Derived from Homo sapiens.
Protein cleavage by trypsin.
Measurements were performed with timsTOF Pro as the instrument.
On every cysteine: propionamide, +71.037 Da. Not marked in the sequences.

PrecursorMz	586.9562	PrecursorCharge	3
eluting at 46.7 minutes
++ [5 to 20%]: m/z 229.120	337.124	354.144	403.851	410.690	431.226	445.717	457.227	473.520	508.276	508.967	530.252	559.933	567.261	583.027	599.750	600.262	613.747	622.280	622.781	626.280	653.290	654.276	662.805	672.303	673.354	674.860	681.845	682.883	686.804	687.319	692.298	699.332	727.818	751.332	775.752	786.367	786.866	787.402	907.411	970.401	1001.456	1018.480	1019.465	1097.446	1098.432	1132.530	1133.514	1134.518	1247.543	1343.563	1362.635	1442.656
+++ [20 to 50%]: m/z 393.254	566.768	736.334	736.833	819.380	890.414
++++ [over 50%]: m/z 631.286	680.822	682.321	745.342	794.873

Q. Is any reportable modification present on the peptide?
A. None.

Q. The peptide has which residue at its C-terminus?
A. Lysine, written K.

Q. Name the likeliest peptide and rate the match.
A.
- GIVEVENQAHCDFVK (0.99)

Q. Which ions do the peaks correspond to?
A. 680.822 [y11 2+], 794.873 [y13 2+], 745.342 [y12 2+], 631.286 [y10 2+], 682.321 [y5], 819.380 [y6], 890.414 [y7], 736.833 [y12-NH3 2+], 736.334 [y12-H2O 2+], 566.768 [y9 2+], 393.254 [y3], 622.781 [y10-NH3 2+], 622.280 [y10-H2O 2+], 229.120 [internal-VE], 508.276 [y4], 530.252 [y13 3+], 457.227 [internal-VEVE], 1018.480 [y8], 786.866 [y13-NH3 2+ isotope], 445.717 [y7 2+], 786.367 [y13-NH3 2+], 672.303 [y11-NH3 2+], 1132.530 [y9], 1001.456 [y8-NH3]